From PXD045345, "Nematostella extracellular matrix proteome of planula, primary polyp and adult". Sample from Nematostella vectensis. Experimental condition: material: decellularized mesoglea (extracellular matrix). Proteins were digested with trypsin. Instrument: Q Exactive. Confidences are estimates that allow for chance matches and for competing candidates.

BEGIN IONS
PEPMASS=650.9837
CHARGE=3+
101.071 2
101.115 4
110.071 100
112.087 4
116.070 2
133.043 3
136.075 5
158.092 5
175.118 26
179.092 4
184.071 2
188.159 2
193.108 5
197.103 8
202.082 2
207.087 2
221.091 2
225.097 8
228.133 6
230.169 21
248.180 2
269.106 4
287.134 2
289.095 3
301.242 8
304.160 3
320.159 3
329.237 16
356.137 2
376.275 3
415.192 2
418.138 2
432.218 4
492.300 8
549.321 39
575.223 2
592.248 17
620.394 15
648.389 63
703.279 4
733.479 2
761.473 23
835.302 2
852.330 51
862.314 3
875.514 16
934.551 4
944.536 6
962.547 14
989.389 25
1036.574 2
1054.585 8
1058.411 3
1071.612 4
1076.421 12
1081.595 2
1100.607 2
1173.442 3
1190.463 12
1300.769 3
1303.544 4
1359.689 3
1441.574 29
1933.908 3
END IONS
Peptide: [+229.1629]-VYGVINSHMEC[+57.0215]QER
P(correct): 0.99
Alternatives: none close
PTMs: a TMT 6/10/11-plex tag on the N-terminus and carbamidomethylation on C11
Formula: C79[13C]4H132N23[15N]O26S2
Theoretical neutral mass: 1949.9291 Da
Bonds covered: 12 of 13
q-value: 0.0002
Source protein: Uncharacterized protein (NEMVEDRAFT_v1g239814, A7RPN4)
Position in protein: 356-369
Assignments: Q immonium 101.071 | H immonium 110.071 | R-NH3 immonium 112.087 | C(cam) immonium 133.043 | Y immonium 136.075 | y1-NH3 158.092 | y1 175.118 | NS-H2O internal 184.071 | SH-CO internal 197.103 | NS internal 202.082 | SH-H2O internal 207.087 | YG internal 221.091 | SH internal 225.097 | IN internal 228.133 | cleaved tag 230.169 | HM internal 269.106 | y2-NH3 287.134 | C[+57.0215]Q internal 289.095 | a1 301.242 | y2 304.160 | YGV internal 320.159 | b1 329.237 | SHM internal 356.137 | y3-NH3 415.192 | EC[+57.0215]Q internal 418.138 | y3 432.218 | b2 492.300 | b3 549.321 | y4-NH3 575.223 | y4 592.248 | a4 620.394 | b4 648.389 | y5-H2O 703.279 | a5 733.479 | b5 761.473 | y6-NH3 835.302 | y6 852.330 | b6 875.514 | a7 934.551 | b7-H2O 944.536 | b7 962.547 | y7 989.389 | y8-H2O 1058.411 | y8 1076.421 | b8-H2O 1081.595 | y9-NH3 1173.442 | y9 1190.463 | y10 1303.544 | b10 1359.689